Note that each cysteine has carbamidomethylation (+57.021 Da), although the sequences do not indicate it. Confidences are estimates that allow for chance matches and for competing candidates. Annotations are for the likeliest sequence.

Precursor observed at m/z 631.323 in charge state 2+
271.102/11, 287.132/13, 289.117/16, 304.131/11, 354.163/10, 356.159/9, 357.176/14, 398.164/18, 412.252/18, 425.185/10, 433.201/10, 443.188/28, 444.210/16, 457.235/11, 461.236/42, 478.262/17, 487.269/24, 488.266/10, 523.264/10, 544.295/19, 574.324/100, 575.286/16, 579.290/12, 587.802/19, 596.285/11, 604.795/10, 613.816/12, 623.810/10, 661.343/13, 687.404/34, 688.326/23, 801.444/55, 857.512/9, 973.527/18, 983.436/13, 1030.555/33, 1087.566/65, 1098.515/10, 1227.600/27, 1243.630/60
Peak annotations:
461.24 → y4
574.32 → y5 +L
687.40 → y6 +L
801.44 → y7 +N
973.53 → y9 +TA
487.27 → y9(2+)
1030.56 → y10 +G
1087.57 → y11 +G
544.30 → y11(2+)
587.80 → y12(2+) +S
289.12 → b4
688.33 → b8
444.21 → y4-NH3
478.26 → y9-H2O(2+)
579.29 → y12-NH3(2+)
271.10 → b4-H2O
443.19 → b6-H2O
1098.52 → b12-NH3
357.18 → LQD internal
Proposed sequence: SSGGTANLLQDAK (very high)
Bond coverage: 8 of 12
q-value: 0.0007
Peptide ends: one end was not made by the enzyme
Order taken from the database: T5-A6, Q10-K13

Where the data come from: The sample was sourced from Flavobacterium johnsoniae. Experimental condition: medium: CYE medium. Digestion enzyme: trypsin. Instrument = timsTOF Pro.